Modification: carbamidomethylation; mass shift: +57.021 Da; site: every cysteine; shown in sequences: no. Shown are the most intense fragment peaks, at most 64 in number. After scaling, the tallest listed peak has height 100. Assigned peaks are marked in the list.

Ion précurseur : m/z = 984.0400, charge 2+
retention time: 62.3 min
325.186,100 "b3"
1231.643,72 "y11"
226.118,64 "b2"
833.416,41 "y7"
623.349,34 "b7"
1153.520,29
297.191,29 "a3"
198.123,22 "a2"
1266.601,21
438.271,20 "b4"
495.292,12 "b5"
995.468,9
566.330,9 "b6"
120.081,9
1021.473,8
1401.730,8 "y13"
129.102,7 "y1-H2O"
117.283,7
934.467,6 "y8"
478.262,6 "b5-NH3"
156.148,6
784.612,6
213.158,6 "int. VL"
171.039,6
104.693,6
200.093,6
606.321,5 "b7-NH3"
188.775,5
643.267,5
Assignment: (+26.02)-QAVLGAGLPISTPCTTINK
Certainty: good, 90%
Modified residues: an acetaldehyde adduct on the N-terminus
Calculated monoisotopic mass: 1966.0557 Da
Backbone bonds with an ion: 9 of 18
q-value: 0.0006
Species: Homo sapiens
Observed mass: 1966.065 Da
Stretches of unproven order: Q1-A2, P9-S11, P13-K19

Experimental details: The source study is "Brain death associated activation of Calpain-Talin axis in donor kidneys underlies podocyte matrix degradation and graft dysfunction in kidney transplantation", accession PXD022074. Sample organism: Homo sapiens. The sample: run type: fraction series; material: kidney cortex biopsy, pooled; fraction: gel slice 15. Enzyme used for proteolysis: trypsin. Mass spectrometer: Q Exactive HF.